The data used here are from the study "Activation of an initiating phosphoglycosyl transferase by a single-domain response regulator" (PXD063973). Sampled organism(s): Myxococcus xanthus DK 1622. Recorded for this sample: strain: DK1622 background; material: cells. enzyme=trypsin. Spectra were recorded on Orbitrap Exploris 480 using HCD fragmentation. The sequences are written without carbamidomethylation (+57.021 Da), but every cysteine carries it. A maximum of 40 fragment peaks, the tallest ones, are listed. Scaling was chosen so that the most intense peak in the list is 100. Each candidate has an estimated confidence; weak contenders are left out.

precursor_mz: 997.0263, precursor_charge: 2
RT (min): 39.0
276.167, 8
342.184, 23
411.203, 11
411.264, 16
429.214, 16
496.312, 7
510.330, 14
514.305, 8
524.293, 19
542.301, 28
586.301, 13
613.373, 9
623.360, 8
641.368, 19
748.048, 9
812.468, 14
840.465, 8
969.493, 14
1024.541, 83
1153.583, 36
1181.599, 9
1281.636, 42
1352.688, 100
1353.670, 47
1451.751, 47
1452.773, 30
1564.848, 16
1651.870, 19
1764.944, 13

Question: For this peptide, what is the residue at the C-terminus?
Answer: Arginine (R).

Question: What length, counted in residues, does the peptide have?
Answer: The peptide has 17 residues.

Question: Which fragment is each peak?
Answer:
| m/z | ion |
|---|---|
| 276.167 | y2 |
| 586.301 | y4 |
| 812.468 | y6 |
| 1024.541 | y8 |
| 1153.583 | y9 |
| 1281.636 | y10 |
| 1352.688 | y11 |
| 1451.751 | y12 |
| 1564.848 | y13 |
| 1651.870 | y14 |
| 1764.944 | y15 |
| 342.184 | b3 |
| 429.214 | b4 |
| 542.301 | b5 |
| 641.368 | b6 |
| 840.465 | b8 |
| 969.493 | b9 |
| 1181.599 | b11 |
| 411.203 | b4-18 |
| 524.293 | b5-18 |
| 623.360 | b6-18 |
| 514.305 | a5 |
| 613.373 | a6 |
| 510.330 | internal PLSLV |

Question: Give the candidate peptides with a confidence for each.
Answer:
- MPLSLVAQEPDLLFYTR, probability 99%

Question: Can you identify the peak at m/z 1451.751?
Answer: m/z 1451.751 is y12: the last 12 residues (VAQEPDLLFYTR), charge 1+.

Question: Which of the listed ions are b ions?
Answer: b3, b4, b5, b6, b8, b9 and b11.